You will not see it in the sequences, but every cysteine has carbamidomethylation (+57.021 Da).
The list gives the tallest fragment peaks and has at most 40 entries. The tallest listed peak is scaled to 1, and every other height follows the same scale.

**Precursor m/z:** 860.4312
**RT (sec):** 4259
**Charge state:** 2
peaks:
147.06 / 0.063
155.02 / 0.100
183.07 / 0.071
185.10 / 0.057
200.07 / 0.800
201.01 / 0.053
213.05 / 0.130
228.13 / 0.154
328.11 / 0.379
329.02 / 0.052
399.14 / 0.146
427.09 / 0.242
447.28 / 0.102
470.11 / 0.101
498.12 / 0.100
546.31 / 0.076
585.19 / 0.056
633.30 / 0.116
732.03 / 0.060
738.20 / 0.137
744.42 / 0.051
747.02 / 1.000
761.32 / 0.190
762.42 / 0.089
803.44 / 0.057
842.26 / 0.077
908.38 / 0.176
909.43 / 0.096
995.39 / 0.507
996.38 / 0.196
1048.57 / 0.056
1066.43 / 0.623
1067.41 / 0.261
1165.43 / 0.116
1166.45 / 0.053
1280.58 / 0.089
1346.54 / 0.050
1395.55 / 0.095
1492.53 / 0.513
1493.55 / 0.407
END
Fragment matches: 147.06: y1 +K, 447.28: y4 +SNV, 546.31: y5 +V, 633.30: y6 +S, 761.32: y7 +Q, 908.38: y8 +F, 995.39: y9 +S, 498.12: y9^2, 1066.43: y10 +A, 1165.43: y11 +V, 1280.58: y12 +D, 1395.55: y13 +D, 1492.53: y14 +P, 747.02: y14^2, 803.44: y15^2 +I, 228.13: b2 +NI, 744.42: y7-NH3, 1048.57: y10-H2O, 200.07: a2, 762.42: y7+i, 909.43: y8+i, 996.38: y9+i, 1067.41: y10+i, 1166.45: y11+i, 1493.55: y14+i
ID: NIPDDVASFQSVSNVK, 99%
PTMs: none; Chemical formula: C74H118N20O27; Precursor error: +0.2 ppm; Bond coverage: 13 of 15; Protein's organism: Filifactor alocis; Observed mass: 1718.848 Da

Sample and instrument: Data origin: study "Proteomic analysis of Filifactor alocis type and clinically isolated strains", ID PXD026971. The sample analysed here came from Filifactor alocis. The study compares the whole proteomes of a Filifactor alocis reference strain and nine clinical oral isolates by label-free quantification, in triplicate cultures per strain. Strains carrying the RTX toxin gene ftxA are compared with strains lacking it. Sample conditions: material: cells; medium: fastidious anaerobe agar; time: 3 days; extract: tryptic digest (PreOmics iST). The protease used was trypsin. Instrument: Orbitrap Fusion (fragmentation by HCD). Expect fragment mass errors of up to 0.5 m/z.